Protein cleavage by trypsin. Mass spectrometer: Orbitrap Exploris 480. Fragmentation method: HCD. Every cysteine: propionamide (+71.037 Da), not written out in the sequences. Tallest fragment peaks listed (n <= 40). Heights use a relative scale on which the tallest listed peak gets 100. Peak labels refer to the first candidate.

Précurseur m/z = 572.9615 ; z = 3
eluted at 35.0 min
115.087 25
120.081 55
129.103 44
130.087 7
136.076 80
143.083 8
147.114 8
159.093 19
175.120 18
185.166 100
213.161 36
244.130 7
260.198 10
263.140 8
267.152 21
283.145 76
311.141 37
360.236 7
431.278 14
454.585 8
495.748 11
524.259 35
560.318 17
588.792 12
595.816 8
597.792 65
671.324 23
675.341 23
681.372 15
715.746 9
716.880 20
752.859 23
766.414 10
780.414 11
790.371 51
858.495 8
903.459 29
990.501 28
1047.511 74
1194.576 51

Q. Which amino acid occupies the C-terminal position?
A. Arginine, symbol R.

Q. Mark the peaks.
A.
y1 175.120
y3 360.236
y4 431.278
y5 560.318
y6 675.341
y7 790.371
y8 903.459
y9 990.501
y9++ 495.748
y10 1047.511
y10++ 524.259
y11 1194.576
y11++ 597.792
y12++ 671.324
y13++ 752.859
b2 213.161
y11-H2O++ 588.792
a2 185.166
internal VY 263.140
internal YF-CO 283.145
internal YF 311.141
immonium F 120.081
immonium Y 136.076

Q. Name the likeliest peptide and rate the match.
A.
#1 LVYFFGSLDDEAGKR, confident, 99%

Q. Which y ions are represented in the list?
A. y1, y3, y4, y5, y6, y7, y8, y9, y10, y11, y12 and y13.

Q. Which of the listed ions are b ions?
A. b2.

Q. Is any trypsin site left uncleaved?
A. Count: 1. Location: after K14.

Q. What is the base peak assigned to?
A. The signal at m/z 185.166 corresponds to a2, namely the first 2 residues (LV), charge 1+, minus CO.